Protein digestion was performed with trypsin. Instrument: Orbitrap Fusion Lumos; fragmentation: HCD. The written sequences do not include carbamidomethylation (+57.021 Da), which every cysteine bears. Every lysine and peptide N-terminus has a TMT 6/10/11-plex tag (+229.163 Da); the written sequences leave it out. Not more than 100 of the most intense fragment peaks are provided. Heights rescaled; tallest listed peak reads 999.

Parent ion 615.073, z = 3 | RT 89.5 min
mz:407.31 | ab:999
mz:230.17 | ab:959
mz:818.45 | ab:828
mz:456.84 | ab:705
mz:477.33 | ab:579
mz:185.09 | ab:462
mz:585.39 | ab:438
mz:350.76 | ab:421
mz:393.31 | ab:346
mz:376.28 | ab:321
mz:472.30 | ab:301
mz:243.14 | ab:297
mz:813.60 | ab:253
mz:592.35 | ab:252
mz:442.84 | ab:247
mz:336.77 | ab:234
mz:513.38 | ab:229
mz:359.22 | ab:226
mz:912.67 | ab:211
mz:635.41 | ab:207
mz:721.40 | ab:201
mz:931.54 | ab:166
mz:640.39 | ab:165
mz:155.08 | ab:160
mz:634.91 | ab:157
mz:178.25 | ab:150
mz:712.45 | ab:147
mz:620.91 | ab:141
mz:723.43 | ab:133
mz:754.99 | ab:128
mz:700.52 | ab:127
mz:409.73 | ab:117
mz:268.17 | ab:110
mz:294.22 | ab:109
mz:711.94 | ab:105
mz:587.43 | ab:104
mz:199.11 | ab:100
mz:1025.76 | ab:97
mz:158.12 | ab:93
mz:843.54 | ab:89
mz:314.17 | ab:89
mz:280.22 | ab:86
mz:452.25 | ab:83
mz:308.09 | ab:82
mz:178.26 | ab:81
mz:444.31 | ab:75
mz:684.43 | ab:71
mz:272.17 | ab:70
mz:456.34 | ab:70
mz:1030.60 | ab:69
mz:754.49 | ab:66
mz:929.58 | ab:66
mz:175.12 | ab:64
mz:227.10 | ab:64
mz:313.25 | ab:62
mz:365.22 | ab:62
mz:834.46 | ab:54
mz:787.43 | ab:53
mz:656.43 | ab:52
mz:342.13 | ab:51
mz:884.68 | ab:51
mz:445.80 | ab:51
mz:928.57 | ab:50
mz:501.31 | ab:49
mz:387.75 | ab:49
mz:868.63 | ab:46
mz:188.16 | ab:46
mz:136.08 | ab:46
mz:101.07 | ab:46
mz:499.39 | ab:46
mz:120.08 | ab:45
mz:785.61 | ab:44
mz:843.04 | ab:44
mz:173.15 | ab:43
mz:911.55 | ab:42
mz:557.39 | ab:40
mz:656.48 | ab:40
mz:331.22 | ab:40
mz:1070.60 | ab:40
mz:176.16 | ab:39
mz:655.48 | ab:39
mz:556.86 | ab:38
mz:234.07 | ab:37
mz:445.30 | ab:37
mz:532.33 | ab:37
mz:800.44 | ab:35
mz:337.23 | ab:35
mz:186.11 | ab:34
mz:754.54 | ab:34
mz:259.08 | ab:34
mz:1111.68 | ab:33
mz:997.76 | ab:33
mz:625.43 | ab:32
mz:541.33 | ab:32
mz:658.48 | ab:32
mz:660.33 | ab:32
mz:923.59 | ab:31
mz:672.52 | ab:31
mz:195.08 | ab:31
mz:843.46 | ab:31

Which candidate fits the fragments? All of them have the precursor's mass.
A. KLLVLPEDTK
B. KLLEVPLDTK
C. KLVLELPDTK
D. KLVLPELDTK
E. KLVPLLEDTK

A, sequence KLLVLPEDTK.

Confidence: 99%
Fragment annotation: 199.11 = PE-28 internal; 227.10 = PE internal; 230.17 = cleaved tag; 294.22 = b1^2; 342.13 = PED internal; 350.76 = b2^2; 376.28 = y1; 407.31 = b3^2; 409.73 = y5^2; 456.84 = b4^2; 477.33 = y2; 513.38 = b5^2; 587.43 = b1; 592.35 = y3; 672.52 = a2; 700.52 = b2; 721.40 = y4; 785.61 = a3; 800.44 = y5-18; 813.60 = b3; 818.45 = y5; 884.68 = a4; 912.67 = b4; 931.54 = y6; 997.76 = a5; 1025.76 = b5; 1030.60 = y7